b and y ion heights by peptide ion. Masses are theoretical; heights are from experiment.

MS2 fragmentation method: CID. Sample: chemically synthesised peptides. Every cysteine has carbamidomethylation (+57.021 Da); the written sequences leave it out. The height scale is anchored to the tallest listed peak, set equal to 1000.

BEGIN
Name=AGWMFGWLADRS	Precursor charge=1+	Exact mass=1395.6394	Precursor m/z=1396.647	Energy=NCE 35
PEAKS
- [1291.604,1000] b(11)+
- [836.355,270] b(7)+
- [949.439,270] b(8)+
- [1268.588,210] y(10)+
- [804.400,170] y(7)+
- [951.468,170] y(8)+
- [1020.476,150] b(9)+
- [1082.509,90] y(9)+
- [747.378,80] y(6)+
- [1135.503,70] b(10)+
- [1325.609,70] y(11)+
- [561.299,50] y(5)+
- [593.254,40] b(5)+
- [448.215,20] y(4)+
- [650.276,20] b(6)+
- [446.186,10] b(4)+
END

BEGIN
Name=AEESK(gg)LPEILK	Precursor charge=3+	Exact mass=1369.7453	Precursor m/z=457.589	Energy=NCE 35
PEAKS
- [599.376,1000] y(5)+
- [300.192,430] y(5)++
- [386.695,330] b(6)++
- [585.840,180] y(9)++
- [356.734,160] y(6)++
- [373.281,150] y(3)+
- [201.087,130] b(2)+
- [772.384,120] b(6)+
- [330.130,90] b(3)+
- [417.162,70] b(4)+
- [712.460,70] y(6)+
- [521.319,50] y(8)++
- [502.324,40] y(4)+
- [659.299,40] b(5)+
- [435.222,30] b(7)++
- [477.803,30] y(7)++
- [556.285,30] b(9)++
- [650.361,30] y(10)++
- [147.113,20] y(1)+
- [499.743,20] b(8)++
- [612.827,20] b(10)++
- [260.197,10] y(2)+
END

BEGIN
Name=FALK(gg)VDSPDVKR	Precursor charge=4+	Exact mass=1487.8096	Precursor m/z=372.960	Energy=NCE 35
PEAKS
- [424.242,1000] y(10)+++
- [408.714,960] y(7)++
- [201.645,490] y(3)++
- [458.248,420] y(8)++
- [351.201,310] y(6)++
- [287.671,250] b(4)++
- [337.205,240] b(5)++
- [386.547,240] y(9)+++
- [447.921,230] y(11)+++
- [219.113,220] b(2)+
- [544.275,130] b(9)++
- [307.685,90] y(5)++
- [394.719,90] b(6)++
- [303.214,80] y(2)+
- [332.197,80] b(3)+
- [175.119,70] y(1)+
- [574.335,70] b(4)+
- [305.835,60] y(8)+++
- [259.158,30] y(4)++
- [272.812,30] y(7)+++
- [673.403,30] b(5)+
- [402.282,20] y(3)+
- [438.235,20] b(7)++
- [517.309,20] y(4)+
- [614.362,20] y(5)+
- [875.462,10] b(7)+
END

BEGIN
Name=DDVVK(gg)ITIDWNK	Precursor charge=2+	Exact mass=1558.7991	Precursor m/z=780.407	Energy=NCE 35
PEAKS
- [889.478,1000] y(7)+
- [562.262,830] y(4)+
- [722.893,660] y(11)++
- [1131.616,580] y(8)+
- [615.846,500] y(9)++
- [447.235,410] y(3)+
- [330.130,380] b(3)+
- [675.346,380] y(5)+
- [665.380,360] y(10)++
- [1113.579,340] b(9)+
- [671.336,300] b(5)+
- [998.552,280] b(8)+
- [429.198,250] b(4)+
- [885.468,200] b(7)+
- [566.311,180] y(8)++
- [1230.684,140] y(9)+
- [1299.658,120] b(10)+
- [1413.701,110] b(11)+
- [261.156,100] y(2)+
- [707.354,90] b(11)++
- [557.293,50] b(9)++
- [650.333,40] b(10)++
- [445.243,30] y(7)++
- [784.420,30] b(6)+
- [231.061,10] b(2)+
- [443.237,10] b(7)++
END

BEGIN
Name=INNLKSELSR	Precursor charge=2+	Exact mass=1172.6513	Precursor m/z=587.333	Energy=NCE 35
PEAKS
- [473.769,1000] y(8)++
- [719.405,869] y(6)+
- [530.791,820] y(9)++
- [591.310,475] y(5)+
- [342.177,394] b(3)+
- [946.532,328] y(8)+
- [375.235,312] y(3)+
- [832.489,246] y(7)+
- [228.134,229] b(2)+
- [455.261,197] b(4)+
- [504.278,131] y(4)+
- [799.431,98] b(7)+
- [175.119,66] y(1)+
- [262.151,66] y(2)+
- [912.515,66] b(8)+
- [456.761,49] b(8)++
- [670.388,49] b(6)+
- [999.547,49] b(9)+
- [360.206,33] y(6)++
- [400.219,33] b(7)++
- [416.748,33] y(7)++
- [500.277,33] b(9)++
- [1060.575,33] y(9)+
END

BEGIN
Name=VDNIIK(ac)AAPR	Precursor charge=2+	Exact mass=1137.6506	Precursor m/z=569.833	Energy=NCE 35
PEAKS
- [697.436,1000] y(6)+
- [272.172,770] y(2)+
- [414.246,710] y(4)+
- [867.493,710] b(8)+
- [584.352,530] y(5)+
- [343.209,520] y(3)+
- [442.230,320] b(4)+
- [796.456,300] b(7)+
- [725.419,270] b(6)+
- [555.314,210] b(5)+
- [462.785,170] y(8)++
- [329.146,140] b(3)+
- [810.520,90] y(7)+
- [924.562,60] y(8)+
- [175.119,40] y(1)+
- [520.298,30] y(9)++
- [215.103,20] b(2)+
- [349.221,20] y(6)++
- [964.546,20] b(9)+
- [1039.589,10] y(9)+
END

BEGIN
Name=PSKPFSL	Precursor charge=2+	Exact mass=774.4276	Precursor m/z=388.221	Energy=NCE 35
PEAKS
- [678.382,1000] y(6)+
- [591.350,360] y(5)+
- [322.674,260] b(6)++
- [219.134,240] y(2)+
- [557.308,180] b(5)+
- [463.255,170] y(4)+
- [132.102,160] y(1)+
- [644.340,160] b(6)+
- [185.092,130] b(2)+
- [366.202,110] y(3)+
- [313.187,90] b(3)+
- [279.158,30] b(5)++
- [410.240,20] b(4)+
- [296.179,10] y(5)++
END

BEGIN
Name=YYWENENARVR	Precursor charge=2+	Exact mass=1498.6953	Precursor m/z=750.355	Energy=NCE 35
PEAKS
- [430.288,1000] y(3)+
- [587.292,761] y(9)++
- [1325.591,693] b(10)+
- [615.369,636] y(5)+
- [668.823,398] y(10)++
- [858.454,386] y(7)+
- [327.134,295] b(2)+
- [1226.522,284] b(9)+
- [642.256,239] b(4)+
- [274.187,193] y(2)+
- [513.213,193] b(3)+
- [987.497,182] y(8)+
- [885.341,148] b(6)+
- [501.326,136] y(4)+
- [494.252,125] y(8)++
- [1173.576,125] y(9)+
- [308.188,102] y(5)++
- [372.709,57] y(6)++
- [613.765,45] b(9)++
- [744.411,45] y(6)+
- [999.384,45] b(7)+
- [1070.421,23] b(8)+
- [663.299,11] b(10)++
END

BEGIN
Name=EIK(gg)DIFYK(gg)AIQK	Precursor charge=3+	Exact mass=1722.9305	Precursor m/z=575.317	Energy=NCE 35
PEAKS
- [562.827,1000] y(8)++
- [432.751,800] y(6)++
- [459.293,540] y(4)+
- [506.285,500] y(7)++
- [701.430,470] y(5)+
- [741.409,400] y(10)++
- [864.494,380] y(6)+
- [620.340,200] y(9)++
- [388.255,170] y(3)+
- [789.420,170] b(11)++
- [275.171,150] y(2)+
- [351.219,150] y(5)++
- [512.261,90] b(7)++
- [668.848,80] b(9)++
- [243.134,60] b(2)+
- [633.330,60] b(8)++
- [600.299,50] b(4)+
- [1011.562,50] y(7)+
- [485.272,40] b(3)+
- [725.390,40] b(10)++
- [860.451,40] b(6)+
- [713.383,30] b(5)+
- [797.951,30] y(11)++
- [1023.515,20] b(7)+
- [430.729,10] b(6)++
END

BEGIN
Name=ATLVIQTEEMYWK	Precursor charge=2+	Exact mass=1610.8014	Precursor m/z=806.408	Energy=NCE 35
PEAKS
- [1227.571,1000] y(9)+
- [1114.487,871] y(8)+
- [986.429,774] y(7)+
- [496.255,452] y(3)+
- [756.339,419] y(5)+
- [720.366,387] y(11)++
- [727.435,387] b(7)+
- [885.381,387] y(6)+
- [1465.703,355] b(12)+
- [627.296,323] y(4)+
- [385.245,290] b(4)+
- [1116.561,290] b(10)+
- [1279.624,290] b(11)+
- [498.329,258] b(5)+
- [985.520,258] b(9)+
- [333.192,226] y(2)+
- [1326.640,226] y(10)+
- [626.387,194] b(6)+
- [770.889,194] y(12)++
- [856.477,129] b(8)+
- [286.176,97] b(3)+
- [614.289,97] y(9)++
- [663.824,97] y(10)++
- [493.718,65] y(7)++
END